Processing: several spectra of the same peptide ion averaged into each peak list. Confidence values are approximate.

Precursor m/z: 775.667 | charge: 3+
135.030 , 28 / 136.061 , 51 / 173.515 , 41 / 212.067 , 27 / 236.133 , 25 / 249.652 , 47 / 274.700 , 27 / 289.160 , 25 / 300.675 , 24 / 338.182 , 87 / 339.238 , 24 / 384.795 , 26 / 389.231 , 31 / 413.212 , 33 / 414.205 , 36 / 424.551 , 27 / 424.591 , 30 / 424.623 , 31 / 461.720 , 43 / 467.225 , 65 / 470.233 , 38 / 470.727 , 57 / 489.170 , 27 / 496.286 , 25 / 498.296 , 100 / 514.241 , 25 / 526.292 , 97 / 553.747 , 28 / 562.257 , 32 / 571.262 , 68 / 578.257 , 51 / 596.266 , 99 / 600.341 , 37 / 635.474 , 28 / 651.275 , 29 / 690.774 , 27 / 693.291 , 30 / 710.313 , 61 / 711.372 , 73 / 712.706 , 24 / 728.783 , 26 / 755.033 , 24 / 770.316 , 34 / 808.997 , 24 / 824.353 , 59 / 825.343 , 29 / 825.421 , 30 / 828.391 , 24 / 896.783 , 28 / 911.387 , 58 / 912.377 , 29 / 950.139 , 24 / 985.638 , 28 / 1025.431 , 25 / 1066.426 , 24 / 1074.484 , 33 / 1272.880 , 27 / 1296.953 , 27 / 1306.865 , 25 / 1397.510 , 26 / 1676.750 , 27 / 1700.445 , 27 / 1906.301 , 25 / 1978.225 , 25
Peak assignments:
y(2)	338.182
b(2)	389.231
b(6)++	413.212
b(7)-NH3++	461.720
y(3)	467.225
b(7)++	470.233
a(3)	498.296
b(3)	526.292
b(9)-NH3++	562.257
y(4)-H2O	578.257
y(4)	596.266
y(5)-NH3	693.291
y(5)	710.313
b(5)	711.372
y(6)	824.353
y(6) isotope	825.343
b(6)	825.421
y(7)	911.387
y(7) isotope	912.377
y(8)	1025.431
Top candidate: [+144.1021]-MLHGQNNSNC[+57.0215]NSNNEEYR (prob. 0.99)
Elemental formula: C88[13C]3H141N32[15N]O35S2
Calculated monoisotopic mass: 2323.9780 Da
Order not shown by the fragments: M1-L2, G4-Q5, S8-C10, Y17-R18

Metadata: The sample under study is from Plasmodium falciparum. Spectra were acquired by HCD fragmentation.